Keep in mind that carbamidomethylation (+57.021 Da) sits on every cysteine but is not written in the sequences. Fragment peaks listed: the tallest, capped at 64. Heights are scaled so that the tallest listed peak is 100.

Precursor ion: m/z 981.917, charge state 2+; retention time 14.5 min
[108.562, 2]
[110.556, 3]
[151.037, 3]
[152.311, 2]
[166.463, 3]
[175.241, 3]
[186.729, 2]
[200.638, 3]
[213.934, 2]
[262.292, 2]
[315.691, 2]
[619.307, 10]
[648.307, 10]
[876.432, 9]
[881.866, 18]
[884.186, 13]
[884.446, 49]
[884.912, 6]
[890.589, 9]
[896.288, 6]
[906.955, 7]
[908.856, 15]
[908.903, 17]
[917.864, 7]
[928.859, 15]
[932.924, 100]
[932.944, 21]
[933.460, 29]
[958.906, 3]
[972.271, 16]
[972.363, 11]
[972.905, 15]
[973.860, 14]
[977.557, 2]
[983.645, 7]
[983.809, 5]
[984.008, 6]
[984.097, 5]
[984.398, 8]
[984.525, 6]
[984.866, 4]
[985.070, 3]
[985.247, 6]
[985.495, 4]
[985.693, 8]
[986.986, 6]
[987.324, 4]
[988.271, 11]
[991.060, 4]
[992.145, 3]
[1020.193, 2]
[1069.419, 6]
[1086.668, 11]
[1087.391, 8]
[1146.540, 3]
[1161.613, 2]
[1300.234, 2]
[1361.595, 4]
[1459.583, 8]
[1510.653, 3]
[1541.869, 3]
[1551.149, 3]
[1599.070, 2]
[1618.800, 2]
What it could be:
- VRRPS(ph)ES(ph)DKEDELDK (0.90)
Monoisotopic mass: 1961.8133 Da
Backbone bonds with an ion: 3 of 14
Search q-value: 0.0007
Protein match: A-kinase anchor protein 12 (AKAP12, Q02952)
Taxon: Homo sapiens
Precursor neutral mass: 1961.819 Da
Order taken from the database: V1-S7, K9-D14
Assigned peaks: y7 876.432, b14++ 908.856, prec-H3PO4++ 932.924, b7 972.363, prec-H2O++ 972.905, b8 1087.391

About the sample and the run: Biological source: Homo sapiens. Experimental condition: strain: HEK293T; material: cell lysate; extract: TiO2 phosphopeptide enrichment; genotype: GFP only (control). For digestion, trypsin was used.